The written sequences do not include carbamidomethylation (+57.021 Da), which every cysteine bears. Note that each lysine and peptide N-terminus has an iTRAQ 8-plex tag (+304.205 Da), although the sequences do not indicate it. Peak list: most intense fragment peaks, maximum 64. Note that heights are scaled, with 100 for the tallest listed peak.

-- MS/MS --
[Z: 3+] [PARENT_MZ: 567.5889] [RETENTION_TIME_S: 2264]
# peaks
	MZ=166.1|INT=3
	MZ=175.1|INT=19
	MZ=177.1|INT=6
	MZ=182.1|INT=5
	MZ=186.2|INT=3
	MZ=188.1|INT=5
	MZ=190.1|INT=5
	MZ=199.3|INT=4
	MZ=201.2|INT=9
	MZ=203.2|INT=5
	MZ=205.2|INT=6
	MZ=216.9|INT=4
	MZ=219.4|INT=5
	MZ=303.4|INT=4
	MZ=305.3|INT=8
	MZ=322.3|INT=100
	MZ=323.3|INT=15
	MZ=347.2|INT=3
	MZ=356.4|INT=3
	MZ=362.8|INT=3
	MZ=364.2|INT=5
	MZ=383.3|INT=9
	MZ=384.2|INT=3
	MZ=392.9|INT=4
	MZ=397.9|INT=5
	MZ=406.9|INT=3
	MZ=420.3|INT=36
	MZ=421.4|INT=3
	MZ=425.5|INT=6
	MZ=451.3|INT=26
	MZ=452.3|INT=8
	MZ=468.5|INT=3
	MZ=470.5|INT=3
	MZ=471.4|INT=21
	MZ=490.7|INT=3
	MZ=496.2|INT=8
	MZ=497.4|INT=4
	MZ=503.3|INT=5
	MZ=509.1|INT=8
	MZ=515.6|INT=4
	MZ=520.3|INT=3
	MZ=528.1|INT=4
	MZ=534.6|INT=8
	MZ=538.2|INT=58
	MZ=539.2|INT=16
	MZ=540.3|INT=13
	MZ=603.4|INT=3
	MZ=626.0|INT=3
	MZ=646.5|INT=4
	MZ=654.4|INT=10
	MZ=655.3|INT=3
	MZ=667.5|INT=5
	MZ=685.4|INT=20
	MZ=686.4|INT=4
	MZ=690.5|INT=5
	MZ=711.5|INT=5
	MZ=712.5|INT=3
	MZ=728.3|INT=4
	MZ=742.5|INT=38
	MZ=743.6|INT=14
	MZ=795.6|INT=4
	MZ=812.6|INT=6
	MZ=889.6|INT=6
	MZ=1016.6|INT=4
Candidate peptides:
1) DM(ox)SGTM(ox)GFSEFR 0.99
PTMs: oxidation on M2 and oxidation on M6; Theoretical neutral mass: 1699.7489 Da; Error: -2.3 ppm; Bond coverage: 10 of 11; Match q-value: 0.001; Measured neutral mass: 1699.745 Da; Residues whose order the peaks leave open: M2-S3
Annotated peaks: y1 = 175.1, y2 = 322.3, b1 = 420.3, b1 M+1 = 421.4, y3 = 451.3, y3 M+1 = 452.3, b6-H2O 2+ = 471.4, y4-H2O = 520.3, y4 = 538.2, y4 M+1 = 539.2, b3 = 654.4, b3 M+1 = 655.3, y5 = 685.4, y5 M+1 = 686.4, b10 2+ = 690.5, b4 = 711.5, y6 = 742.5, y6 M+1 = 743.6, b5 = 812.6, b7 = 1016.6

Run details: The material is from Rattus rattus. Sample conditions: material: INS-1E insulinoma cells; strain: INS-1E. Enzyme: trypsin. Acquisition: CID on LTQ Orbitrap Velos. Low-resolution MS/MS; allow 0.5 m/z on fragment masses.